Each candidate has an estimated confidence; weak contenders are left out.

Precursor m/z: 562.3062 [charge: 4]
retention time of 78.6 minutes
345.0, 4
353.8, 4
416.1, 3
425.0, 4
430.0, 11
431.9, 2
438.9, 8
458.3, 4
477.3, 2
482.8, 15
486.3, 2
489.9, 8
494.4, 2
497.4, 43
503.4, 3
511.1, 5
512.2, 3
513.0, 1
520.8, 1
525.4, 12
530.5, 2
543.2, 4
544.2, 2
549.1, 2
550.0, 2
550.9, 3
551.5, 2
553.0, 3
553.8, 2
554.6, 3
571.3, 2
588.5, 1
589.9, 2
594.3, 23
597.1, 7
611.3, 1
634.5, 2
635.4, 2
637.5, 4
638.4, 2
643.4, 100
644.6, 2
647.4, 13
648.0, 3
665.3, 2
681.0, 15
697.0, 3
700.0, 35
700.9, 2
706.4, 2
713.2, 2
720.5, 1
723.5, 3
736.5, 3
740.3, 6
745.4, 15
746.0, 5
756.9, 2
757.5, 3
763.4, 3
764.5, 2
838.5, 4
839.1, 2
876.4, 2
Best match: IMNVIGEPVDEAGPLVTAHKR (90%)
Modifications: none | Formula: C98H164N28O30S | Monoisotopic mass: 2245.1889 Da
Annotated peaks: b4 at 458.3, y9^2+ at 489.9, y14^3+ at 497.4, y10^2+ at 525.4, b5 at 571.3, y11^2+ at 589.9, y5-H2O at 594.3, y12^2+ at 647.4, y13^2+ at 697.0, y14^2+ at 745.4, b7 at 757.5, y16^2+ at 838.5

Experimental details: Digested with trypsin. Acquisition: CID on LTQ Orbitrap. Fragment tolerance: 0.5 m/z.